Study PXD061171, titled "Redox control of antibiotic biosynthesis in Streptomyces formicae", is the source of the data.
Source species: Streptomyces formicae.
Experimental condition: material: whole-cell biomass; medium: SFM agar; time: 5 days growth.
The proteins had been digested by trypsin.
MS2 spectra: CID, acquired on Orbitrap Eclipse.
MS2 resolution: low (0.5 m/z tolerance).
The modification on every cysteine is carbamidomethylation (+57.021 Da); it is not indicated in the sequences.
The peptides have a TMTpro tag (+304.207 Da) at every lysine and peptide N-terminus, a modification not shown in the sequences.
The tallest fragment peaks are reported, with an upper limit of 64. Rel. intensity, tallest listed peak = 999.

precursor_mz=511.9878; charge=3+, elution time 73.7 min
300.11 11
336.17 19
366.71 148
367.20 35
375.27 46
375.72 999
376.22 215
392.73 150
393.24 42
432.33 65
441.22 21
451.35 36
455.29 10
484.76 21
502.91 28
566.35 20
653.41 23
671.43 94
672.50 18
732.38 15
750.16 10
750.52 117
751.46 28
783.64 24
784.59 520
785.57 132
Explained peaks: 451.35 [y1 +K]; 566.35 [y2 +D]; 653.41 [y3 +S]; 750.52 [y4 +P]; 375.72 [y4 2+]; 671.43 [b4]; 784.59 [b5 +L]; 392.73 [b5 2+]; 484.76 [b7 2+ +PS]; 366.71 [y4-H2O 2+]; 672.50 [b4 13C]; 751.46 [y4 13C]; 785.57 [b5 13C]
Sequences that fit:
1. GVPLLPSDK, 0.99
Chemical formula: C58[13C]14H122N12[15N]4O19; Calculated monoisotopic mass: 1532.9423 Da; Source protein: cAMP-binding proteins-catabolite gene activator and regulatory subunit of cAMP-dependent protein kinase (KY5_2744, A0A291Q809); Species: Streptomyces formicae; Order taken from the database: G1-L4